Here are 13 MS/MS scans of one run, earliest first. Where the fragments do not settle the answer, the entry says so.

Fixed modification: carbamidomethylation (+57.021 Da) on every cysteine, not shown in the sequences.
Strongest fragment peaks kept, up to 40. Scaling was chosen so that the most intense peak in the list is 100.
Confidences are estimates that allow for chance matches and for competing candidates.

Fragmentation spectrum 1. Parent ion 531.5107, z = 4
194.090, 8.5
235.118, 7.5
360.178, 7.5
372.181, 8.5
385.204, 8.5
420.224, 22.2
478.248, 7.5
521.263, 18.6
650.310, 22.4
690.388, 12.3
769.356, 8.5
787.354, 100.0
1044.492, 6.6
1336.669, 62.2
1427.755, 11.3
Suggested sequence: ERKEEDPHTTLHETASSR (very likely)
PTMs: none
Precursor error: +4.6 ppm
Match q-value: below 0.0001
Order not fixed by the main ion series: E1-D6, P7-L11, A15-R18
Identified fragments: 235.118 internal PH, 420.224 y4+, 521.263 y5+, 650.310 y6+, 769.356 b6-H2O+, 787.354 b6+, 1336.669 b11+

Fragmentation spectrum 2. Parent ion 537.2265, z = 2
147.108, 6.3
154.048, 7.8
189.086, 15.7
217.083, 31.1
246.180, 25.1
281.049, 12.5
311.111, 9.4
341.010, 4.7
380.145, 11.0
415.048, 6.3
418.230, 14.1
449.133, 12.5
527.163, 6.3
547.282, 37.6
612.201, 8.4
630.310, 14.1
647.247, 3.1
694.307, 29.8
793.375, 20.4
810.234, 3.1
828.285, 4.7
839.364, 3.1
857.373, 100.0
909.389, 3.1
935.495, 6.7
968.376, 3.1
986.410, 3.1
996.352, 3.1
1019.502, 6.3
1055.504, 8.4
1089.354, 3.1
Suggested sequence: SEYM[+15.9949]EGDVK (near certain)
PTMs: oxidation on M4
Precursor error: +0.1 ppm
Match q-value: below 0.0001
Order not fixed by the main ion series: M4-E5, G6-D7, V8-K9
Identified fragments: 189.086 a2+, 217.083 b2+, 246.180 y2+, 380.145 b3+, 418.230 y4+, 449.133 internal M[+15.9949]EGD, 630.310 y6-CH4SO+, 694.307 y6+, 793.375 y7-CH4SO+, 828.285 b7+, 839.364 y7-H2O+, 857.373 y7+, 986.410 y8+

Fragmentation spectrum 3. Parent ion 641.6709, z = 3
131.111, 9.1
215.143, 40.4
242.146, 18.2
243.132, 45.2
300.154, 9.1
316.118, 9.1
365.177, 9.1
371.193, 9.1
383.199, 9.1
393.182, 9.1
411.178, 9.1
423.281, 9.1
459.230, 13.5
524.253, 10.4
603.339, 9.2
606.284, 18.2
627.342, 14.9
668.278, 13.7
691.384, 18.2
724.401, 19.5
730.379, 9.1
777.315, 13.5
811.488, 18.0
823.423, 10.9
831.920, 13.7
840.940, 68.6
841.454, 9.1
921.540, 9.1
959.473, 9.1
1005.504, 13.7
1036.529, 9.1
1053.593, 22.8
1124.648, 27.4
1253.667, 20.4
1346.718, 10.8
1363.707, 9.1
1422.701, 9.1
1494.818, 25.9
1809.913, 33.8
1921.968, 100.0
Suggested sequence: LEGELQEANQSHQALKK (very likely)
PTMs: none
Precursor error: +2.7 ppm
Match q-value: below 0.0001
Order not fixed by the main ion series: L5-Q6, E7-A8, N9-Q10, S11-K17
Identified fragments: 215.143 a2+, 243.132 b2+, 300.154 b3+, 316.118 internal EGE, 371.193 internal ELQ, 627.342 y11++, 811.488 y7+, 831.920 y15-H2O++, 840.940 y15++, 921.540 y8-H2O+, 1053.593 y9+, 1253.667 y11+, 1363.707 y12-H2O+, 1494.818 y13+, 1809.913 y16+

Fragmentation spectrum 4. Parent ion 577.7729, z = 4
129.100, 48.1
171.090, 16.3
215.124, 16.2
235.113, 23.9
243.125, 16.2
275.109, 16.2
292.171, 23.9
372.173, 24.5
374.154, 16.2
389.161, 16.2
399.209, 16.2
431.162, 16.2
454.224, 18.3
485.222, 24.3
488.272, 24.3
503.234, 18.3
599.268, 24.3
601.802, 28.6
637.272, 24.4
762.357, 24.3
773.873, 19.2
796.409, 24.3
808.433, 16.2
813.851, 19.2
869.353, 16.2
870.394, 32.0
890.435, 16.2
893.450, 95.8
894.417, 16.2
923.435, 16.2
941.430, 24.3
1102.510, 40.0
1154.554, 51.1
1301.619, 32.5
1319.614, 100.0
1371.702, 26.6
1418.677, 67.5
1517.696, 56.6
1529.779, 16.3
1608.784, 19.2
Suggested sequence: YKPVCNQVECHPYLNQMK (very likely)
PTMs: only the fixed ones
Precursor error: +1.1 ppm
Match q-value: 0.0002
Order not fixed by the main ion series: Y1-K2, P3-N6, E9-H11, Y13-K18
Identified fragments: 292.171 b2+, 374.154 internal VCN, 503.234 y4-NH3+, 599.268 internal PVCNQ, 762.357 b6+, 773.873 y12++, 796.409 y6+, 890.435 b7+, 893.450 y7+, 1154.554 precursor++, 1301.619 y10-H2O+, 1319.614 y10+, 1418.677 y11+

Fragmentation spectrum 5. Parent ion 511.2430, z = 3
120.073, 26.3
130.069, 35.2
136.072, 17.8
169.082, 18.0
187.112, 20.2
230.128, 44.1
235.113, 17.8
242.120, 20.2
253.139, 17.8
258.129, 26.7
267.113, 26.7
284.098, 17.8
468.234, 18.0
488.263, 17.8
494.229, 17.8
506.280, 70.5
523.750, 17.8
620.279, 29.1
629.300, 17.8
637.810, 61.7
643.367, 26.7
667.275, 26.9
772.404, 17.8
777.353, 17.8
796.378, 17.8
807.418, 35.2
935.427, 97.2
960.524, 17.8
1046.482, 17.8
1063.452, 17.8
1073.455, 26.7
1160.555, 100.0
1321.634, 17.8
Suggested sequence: AWNPQYEHFPSR (very likely)
PTMs: none
Precursor error: +4.4 ppm
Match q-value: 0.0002
Order not fixed by the main ion series: A1-W2, P4-Q5, Y6-H8, F9-R12
Identified fragments: 230.128 a2+, 258.129 b2+, 267.113 internal EH, 468.234 y7++, 488.263 y4-H2O+, 506.280 y4+, 523.750 y8-NH3++, 629.300 y10-NH3++, 637.810 y10++, 935.427 y7+, 1046.482 y8-NH3+, 1160.555 y9+

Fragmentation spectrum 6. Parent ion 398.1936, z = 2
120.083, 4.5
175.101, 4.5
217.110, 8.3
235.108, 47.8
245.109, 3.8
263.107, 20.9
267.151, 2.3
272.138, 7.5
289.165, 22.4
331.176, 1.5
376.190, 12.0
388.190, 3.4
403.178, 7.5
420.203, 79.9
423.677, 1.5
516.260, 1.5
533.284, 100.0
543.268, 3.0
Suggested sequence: DFLMGGR (near certain)
PTMs: none
Precursor error: -2.3 ppm
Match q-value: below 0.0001
Order not fixed by the main ion series: D1-F2, G5-R7
Identified fragments: 120.083 imm(F), 235.108 a2+, 263.107 b2+, 267.151 y5++, 272.138 y3-NH3+, 289.165 y3+, 376.190 b3+, 403.178 y4-NH3+, 420.203 y4+, 516.260 y5-NH3+, 533.284 y5+

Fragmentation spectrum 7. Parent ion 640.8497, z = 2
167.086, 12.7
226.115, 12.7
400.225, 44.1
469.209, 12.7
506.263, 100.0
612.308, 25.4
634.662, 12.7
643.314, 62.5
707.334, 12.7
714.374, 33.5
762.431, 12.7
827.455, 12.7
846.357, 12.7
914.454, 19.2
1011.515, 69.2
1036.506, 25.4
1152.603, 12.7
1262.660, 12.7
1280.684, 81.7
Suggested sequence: LGVPSIAAGDPQR (very likely)
PTMs: none
Precursor error: -2.8 ppm
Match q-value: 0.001
Order not fixed by the main ion series: L1-V3, S5-A7, A8-D10, P11-R13
Identified fragments: 226.115 internal PQ, 400.225 y3+, 506.263 y10++, 643.314 y6+, 914.454 y9+, 1011.515 y10+, 1280.684 precursor+

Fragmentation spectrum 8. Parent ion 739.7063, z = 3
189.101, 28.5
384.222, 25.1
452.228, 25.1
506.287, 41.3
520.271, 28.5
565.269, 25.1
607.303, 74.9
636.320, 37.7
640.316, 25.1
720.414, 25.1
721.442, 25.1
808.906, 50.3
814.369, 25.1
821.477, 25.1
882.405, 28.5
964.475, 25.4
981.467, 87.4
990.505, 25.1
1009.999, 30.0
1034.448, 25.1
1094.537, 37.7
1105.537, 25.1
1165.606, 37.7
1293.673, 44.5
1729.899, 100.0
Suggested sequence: EATSVLGEHQALCTITSFPR (very likely)
PTMs: only the fixed ones
Precursor error: +3.4 ppm
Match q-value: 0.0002
Order not fixed by the main ion series: E1-V5, G7-H9, A11-L12, C13-T14, I15-T16, S17-R20
Identified fragments: 506.287 y4+, 720.414 y6+, 808.906 y14++, 964.475 y8-NH3+, 981.467 y8+, 1105.537 b11-H2O+, 1165.606 y10+, 1293.673 y11+, 1729.899 y15+

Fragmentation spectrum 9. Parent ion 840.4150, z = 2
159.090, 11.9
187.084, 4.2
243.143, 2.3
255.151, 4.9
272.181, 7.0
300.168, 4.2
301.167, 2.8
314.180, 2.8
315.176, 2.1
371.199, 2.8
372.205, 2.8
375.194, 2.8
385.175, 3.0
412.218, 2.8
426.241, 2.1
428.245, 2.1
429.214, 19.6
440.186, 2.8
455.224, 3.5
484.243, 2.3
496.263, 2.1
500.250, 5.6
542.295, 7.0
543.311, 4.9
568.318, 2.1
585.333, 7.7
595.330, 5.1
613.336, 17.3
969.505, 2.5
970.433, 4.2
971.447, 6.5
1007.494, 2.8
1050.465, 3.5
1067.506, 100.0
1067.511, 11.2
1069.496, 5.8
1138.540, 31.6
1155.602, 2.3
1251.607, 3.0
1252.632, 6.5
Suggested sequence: EIWLAPPQFYEMR (very likely)
PTMs: none
Precursor error: -1.4 ppm
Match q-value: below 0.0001
Order not fixed by the main ion series: E1-W3, P7-R13
Identified fragments: 159.090 imm(W), 429.214 b3+, 440.186 internal FYE, 542.295 b4+, 595.330 b5-H2O+, 613.336 b5+, 970.433 y7+, 1050.465 y8-NH3+, 1067.506 y8+, 1138.540 y9+, 1251.607 y10+

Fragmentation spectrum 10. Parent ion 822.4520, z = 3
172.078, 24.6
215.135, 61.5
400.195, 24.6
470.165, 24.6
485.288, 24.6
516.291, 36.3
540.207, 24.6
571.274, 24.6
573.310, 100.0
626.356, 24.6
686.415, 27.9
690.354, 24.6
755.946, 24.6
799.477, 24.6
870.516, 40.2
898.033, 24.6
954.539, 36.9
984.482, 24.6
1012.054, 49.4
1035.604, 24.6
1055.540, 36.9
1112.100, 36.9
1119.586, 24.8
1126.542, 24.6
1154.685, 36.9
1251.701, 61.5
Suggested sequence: EILSDINGIMKPGLNAILGPTGGGK (very likely)
PTMs: none
Precursor error: -0.7 ppm
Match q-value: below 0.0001
Order not fixed by the main ion series: E1-I2, L3-S4, I6-K11, P12-N15, G19-K25
Identified fragments: 215.135 a2+, 573.310 y7+, 626.356 y14++, 799.477 y9+, 870.516 y10+, 954.539 y20++, 1012.054 y21++, 1112.100 y23++, 1251.701 y14+

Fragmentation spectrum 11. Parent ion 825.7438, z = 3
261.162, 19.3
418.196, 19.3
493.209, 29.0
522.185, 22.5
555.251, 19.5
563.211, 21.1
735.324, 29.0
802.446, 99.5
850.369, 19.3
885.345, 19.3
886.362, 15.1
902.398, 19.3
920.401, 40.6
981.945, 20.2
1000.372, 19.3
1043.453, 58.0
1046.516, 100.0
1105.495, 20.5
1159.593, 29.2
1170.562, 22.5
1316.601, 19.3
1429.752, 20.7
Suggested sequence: YGGWVDQNSPVLLDEPVLGSMAK (toss-up)
Identified fragments: 802.446 y8+, 920.401 b8+, 1046.516 y10+, 1159.593 y11+, 1316.601 b12+

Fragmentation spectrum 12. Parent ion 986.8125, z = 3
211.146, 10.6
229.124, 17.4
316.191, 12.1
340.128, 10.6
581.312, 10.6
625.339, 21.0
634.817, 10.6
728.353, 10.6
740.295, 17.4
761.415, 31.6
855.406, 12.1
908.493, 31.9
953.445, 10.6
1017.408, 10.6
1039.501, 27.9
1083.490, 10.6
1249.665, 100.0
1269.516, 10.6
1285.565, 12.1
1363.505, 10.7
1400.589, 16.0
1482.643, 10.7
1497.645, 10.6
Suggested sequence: DISVLQCHGDCDPLVPLMFGSLTVER (toss-up)
Identified fragments: 211.146 internal PL, 625.339 y11++, 740.295 b13-H2O++, 761.415 y7+, 908.493 y8+, 953.445 b8+, 1249.665 y11+

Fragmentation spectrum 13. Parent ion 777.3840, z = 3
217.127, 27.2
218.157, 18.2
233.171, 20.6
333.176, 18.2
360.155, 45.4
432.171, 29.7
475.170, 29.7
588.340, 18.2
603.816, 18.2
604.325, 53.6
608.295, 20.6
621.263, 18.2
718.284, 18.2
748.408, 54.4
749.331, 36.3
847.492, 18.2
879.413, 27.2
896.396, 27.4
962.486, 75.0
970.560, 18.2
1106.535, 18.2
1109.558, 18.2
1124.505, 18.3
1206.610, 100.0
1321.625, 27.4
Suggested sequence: QTSFDAVFLDPFDVCGLTVAK (very likely)
PTMs: only the fixed ones
Precursor error: +0.1 ppm
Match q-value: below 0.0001
Order not fixed by the main ion series: Q1-V7, D13-V14, C15-K21
Identified fragments: 360.155 internal DPF, 603.816 y11++, 748.408 y7+, 749.331 b7+, 896.396 b8+, 962.486 y9+, 1106.535 b10-H2O+, 1109.558 y10+, 1124.505 b10+, 1206.610 y11+, 1321.625 y12+

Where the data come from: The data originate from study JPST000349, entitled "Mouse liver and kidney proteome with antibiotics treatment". The biological material was derived from Mus musculus. The study asks how dysbiosis (altered gut flora, for example after antibiotic treatment) changes protein levels in mouse liver and kidney, focusing on drug-metabolizing enzymes and transporters relevant to pharmacokinetics. The sample: material: kidney. Proteins were proteolysed with trypsin. Instrument for these spectra: TripleTOF 5600.